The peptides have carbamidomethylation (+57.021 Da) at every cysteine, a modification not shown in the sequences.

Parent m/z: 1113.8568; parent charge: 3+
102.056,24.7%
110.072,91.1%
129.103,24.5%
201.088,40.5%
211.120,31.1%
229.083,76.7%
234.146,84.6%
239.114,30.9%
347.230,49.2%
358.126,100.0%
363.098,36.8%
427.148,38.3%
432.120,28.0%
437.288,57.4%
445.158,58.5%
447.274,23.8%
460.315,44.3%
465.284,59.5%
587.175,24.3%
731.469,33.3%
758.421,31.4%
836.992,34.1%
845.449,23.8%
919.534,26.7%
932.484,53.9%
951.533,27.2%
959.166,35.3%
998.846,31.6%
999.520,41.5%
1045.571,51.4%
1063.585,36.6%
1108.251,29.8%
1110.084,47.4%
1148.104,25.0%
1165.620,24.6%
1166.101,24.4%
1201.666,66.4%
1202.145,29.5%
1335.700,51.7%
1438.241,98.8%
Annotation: 234.146 is y2 +SK, 347.230 is y3 +I, 460.315 is y4 +L, 731.469 is y7 +GTL, 919.534 is y9 +GM, 1063.585 is y11 +GS, 1335.700 is y15, 1110.084 is y23++, 229.083 is b2 +(+27.99)-EA, 358.126 is b3 +E, 445.158 is b4 +S, 129.103 is y1-H2O, 1045.571 is y11-H2O, 999.520 is y21-NH3++, 427.148 is b4-H2O, 587.175 is b5-H2O, 201.088 is a2, 211.120 is internal TH-CO, 239.114 is internal TH, 363.098 is internal SCD, 102.056 is immonium E, 110.072 is immonium H
Candidate: (+27.99)-EAESCDCLQGFQLTHSLGGGTGSGMGTLLISK (low, 40%)
Observed mass: 3338.549 Da

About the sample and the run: Organisms in this study: Mus musculus and Rattus norvegicus. The protein sample was treated with trypsin for digestion. Fragmentation used: HCD.